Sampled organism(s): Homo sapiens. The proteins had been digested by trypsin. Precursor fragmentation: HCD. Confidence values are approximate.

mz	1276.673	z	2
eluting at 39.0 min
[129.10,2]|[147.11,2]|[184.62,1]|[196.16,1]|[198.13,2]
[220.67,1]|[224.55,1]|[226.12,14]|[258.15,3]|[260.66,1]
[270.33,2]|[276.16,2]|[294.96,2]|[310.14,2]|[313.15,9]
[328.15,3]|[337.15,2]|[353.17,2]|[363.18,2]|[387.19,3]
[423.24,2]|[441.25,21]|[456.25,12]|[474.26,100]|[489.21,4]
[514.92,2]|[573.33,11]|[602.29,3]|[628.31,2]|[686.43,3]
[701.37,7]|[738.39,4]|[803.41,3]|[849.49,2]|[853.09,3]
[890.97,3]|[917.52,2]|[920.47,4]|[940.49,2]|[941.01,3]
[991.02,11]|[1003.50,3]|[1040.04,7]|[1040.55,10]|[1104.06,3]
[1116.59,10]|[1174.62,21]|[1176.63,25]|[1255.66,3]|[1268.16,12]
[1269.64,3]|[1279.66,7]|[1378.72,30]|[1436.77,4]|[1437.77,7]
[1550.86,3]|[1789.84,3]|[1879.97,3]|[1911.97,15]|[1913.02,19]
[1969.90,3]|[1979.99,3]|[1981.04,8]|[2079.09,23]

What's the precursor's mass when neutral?
First m/z − 1.00728, then × 2: 2551.331 Da.

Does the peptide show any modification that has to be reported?
No, there is none to report.

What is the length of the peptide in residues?
22 residues long.

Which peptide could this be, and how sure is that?
AEPQSKPQHIYVPNNYLVPTEK, very strong

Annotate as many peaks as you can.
{"147.11": "y1", "276.16": "y2", "474.26": "y4", "573.33": "y5", "686.43": "y6", "849.49": "y7", "1174.62": "y10", "1436.77": "y12", "1911.97": "y16", "1176.63": "y20(2+)", "1003.50": "b9", "1116.59": "b10", "1279.66": "b11", "1378.72": "b12", "738.39": "b13(2+)", "1979.99": "b17", "2079.09": "b18", "1040.04": "b18(2+)", "129.10": "y1-H2O", "258.15": "y2-H2O", "456.25": "y4-H2O", "1255.66": "y11-H2O", "1268.16": "precursor-NH3(2+)", "198.13": "int(PQ-CO)", "226.12": "int(PQ)", "310.14": "int(PTE-H2O)", "313.15": "int(PQS)", "328.15": "int(PTE)", "363.18": "int(PQH)", "441.25": "int(PQSK)", "489.21": "int(PNNY)", "602.29": "int(PNNYL)"}

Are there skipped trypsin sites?
None.